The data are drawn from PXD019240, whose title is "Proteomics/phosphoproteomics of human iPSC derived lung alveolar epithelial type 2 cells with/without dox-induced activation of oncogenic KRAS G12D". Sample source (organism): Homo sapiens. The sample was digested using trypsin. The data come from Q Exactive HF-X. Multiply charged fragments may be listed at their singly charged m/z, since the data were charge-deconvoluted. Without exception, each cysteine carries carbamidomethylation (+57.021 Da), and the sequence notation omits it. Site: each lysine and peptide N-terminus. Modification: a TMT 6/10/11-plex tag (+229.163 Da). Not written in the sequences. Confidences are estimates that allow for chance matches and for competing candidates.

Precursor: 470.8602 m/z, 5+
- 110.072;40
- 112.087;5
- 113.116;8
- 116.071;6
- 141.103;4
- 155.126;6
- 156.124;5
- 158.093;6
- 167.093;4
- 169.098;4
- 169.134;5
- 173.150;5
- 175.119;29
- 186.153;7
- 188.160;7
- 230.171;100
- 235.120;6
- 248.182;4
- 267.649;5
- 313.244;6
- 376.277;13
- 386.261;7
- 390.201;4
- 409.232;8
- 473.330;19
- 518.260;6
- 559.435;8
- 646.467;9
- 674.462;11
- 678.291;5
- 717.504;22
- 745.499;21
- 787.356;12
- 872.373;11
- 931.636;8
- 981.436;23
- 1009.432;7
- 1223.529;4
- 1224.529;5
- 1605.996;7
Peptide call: CQCHGHVDPVKTPK (almost certain)
Mods: only the fixed ones; Molecular formula: C93[13C]12H171N26[15N]3O27S2; Error: -0.3 ppm; Explained intensity: 52%; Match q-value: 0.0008; Species: Homo sapiens; Order not fixed by the main ion series: H4-G5, V7-D8, P9-V10, K11-T12
Ion assignments: 376.28 y1, 473.33 y2, 931.64 y4, 390.20 b1, 518.26 b2, 678.29 b3, 872.37 b5, 1009.43 b6, 1223.53 b8, 981.44 a6, 110.07 Imm-H, 230.17 whole tag, 1224.53 b8 13C